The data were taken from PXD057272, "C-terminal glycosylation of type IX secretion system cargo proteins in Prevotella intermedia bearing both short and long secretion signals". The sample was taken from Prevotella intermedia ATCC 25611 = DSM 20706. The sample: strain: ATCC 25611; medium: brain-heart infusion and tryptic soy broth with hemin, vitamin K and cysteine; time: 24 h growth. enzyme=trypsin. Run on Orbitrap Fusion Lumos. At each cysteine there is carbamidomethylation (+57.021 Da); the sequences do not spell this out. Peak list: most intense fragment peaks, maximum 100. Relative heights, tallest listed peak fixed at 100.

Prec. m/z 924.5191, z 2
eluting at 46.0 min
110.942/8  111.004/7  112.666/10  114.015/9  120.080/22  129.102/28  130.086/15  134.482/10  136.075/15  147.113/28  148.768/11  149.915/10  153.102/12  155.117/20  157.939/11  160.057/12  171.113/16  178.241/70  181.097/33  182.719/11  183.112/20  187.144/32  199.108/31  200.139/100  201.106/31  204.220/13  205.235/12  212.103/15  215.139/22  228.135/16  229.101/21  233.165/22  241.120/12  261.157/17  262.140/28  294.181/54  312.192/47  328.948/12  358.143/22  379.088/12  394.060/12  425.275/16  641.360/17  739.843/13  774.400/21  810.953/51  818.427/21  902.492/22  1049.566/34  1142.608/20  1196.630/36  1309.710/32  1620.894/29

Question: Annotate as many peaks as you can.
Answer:
147.113	y_1 +K
262.140	y_2 +D
774.400	y_7
902.492	y_8 +K
1049.566	y_9 +F
1196.630	y_10 +F
1309.710	y_11 +L
1620.894	y_14 +PTI
810.953	y_14++
228.135	b_2 +NI
129.102	y_1-H2O
130.086	y_1-NH3
200.139	a_2
294.181	internal IPT-H2O
312.192	internal IPT
425.275	internal IPTI
120.080	Imm-F

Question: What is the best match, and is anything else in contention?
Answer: NIPTILFFKNGELVDK [99%]

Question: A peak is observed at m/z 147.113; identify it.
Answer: The peak at m/z 147.113 is the ion y_1, which here means the last residue (K), charge 1+.

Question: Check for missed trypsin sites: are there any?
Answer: 1 left uncut: after K9.

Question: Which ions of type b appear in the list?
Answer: b2.